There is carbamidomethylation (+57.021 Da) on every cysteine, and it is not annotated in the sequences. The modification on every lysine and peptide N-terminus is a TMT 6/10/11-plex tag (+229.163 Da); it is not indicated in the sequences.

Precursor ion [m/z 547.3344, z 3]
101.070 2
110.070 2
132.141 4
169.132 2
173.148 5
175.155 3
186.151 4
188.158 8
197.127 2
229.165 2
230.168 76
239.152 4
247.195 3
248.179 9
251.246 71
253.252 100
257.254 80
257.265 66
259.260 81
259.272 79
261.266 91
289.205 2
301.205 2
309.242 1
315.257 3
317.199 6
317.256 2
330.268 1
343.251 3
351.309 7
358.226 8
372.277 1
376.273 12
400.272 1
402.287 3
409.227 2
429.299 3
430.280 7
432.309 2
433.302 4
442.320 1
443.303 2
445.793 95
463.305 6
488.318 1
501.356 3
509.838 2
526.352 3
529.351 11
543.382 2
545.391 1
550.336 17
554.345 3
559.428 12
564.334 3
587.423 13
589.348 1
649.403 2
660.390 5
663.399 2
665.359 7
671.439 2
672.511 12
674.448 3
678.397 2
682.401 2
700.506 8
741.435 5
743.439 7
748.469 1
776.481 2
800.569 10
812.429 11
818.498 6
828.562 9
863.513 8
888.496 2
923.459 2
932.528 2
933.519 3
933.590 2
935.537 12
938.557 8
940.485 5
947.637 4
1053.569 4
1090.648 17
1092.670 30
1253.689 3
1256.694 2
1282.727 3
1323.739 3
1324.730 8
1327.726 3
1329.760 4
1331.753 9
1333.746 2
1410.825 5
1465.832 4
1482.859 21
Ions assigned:
y1+ +K	376.273
y2+ +S	463.305
y3+ +S	550.336
y4+ +D	665.359
y5+ +F	812.429
y6+ +Q	940.485
y7+ +L	1053.569
b1+ +K	587.423
b2+ +L	700.506
b3+ +Q	828.562
b4++ +F	488.318
b5+ +D	1090.648
b6++ +S	589.348
y6-NH3+	923.459
a1+	559.428
a2+	672.511
a3+	800.569
imm Q	101.070
cleaved tag	230.168
Peptide call: KLQFDSSK
Probability correct: 90%
PTMs: only the fixed ones
Error: -6.1 ppm
Bonds covered: 7 of 7
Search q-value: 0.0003
Measured neutral mass: 1638.981 Da
Order not shown by the fragments: none

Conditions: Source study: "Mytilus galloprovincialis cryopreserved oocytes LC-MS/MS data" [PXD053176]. The analysed material came from Mytilus galloprovincialis. Recorded for this sample: material: oocytes; multiplexed conditions: seawater control, DMSO 1.5 M, ethylene glycol 1.5 M, each cryoprotectant with flash freezing or monitored slow freezing; fraction: 7. Digestion was done with trypsin. The experiment used LTQ Orbitrap Elite as its mass spectrometer.